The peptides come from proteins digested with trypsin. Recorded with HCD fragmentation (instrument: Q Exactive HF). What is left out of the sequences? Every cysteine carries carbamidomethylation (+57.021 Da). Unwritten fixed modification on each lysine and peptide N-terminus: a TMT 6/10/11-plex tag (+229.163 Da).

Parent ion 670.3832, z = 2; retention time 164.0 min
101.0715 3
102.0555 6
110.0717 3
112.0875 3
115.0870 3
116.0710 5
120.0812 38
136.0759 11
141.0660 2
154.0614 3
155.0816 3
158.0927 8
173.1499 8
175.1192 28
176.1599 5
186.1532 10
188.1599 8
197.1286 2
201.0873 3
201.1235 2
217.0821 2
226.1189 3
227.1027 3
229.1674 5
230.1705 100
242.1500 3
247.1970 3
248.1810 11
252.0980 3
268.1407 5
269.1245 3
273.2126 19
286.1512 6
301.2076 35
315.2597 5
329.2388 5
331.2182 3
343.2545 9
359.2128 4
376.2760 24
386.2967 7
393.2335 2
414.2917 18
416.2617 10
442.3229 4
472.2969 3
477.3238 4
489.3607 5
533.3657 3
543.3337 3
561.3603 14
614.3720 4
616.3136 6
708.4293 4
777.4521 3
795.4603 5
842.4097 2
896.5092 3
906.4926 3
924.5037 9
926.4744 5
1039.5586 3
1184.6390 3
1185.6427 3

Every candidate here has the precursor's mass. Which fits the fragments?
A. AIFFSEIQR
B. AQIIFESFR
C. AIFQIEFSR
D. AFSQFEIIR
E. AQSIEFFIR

Choice A (AIFFSEIQR).

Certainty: almost certain, 99%
Labelled peaks:
cleaved tag: 230.1705
F immonium: 120.0812
b1: 301.2076
y1: 175.1192
a1: 273.2126
b2: 414.2917
b3: 561.3603
y3: 416.2617
b6: 924.5037
y1-NH3: 158.0927
a2: 386.2967
y2-NH3: 286.1512
E immonium: 102.0555
b5: 795.4603
y7: 926.4744
b4: 708.4293
b6-H2O: 906.4926
b5-H2O: 777.4521
int. IQ: 242.1500
a3: 533.3657
y8: 1039.5586
a6: 896.5092
Q immonium: 101.0715
R-NH3 immonium: 112.0875
int. SE: 217.0821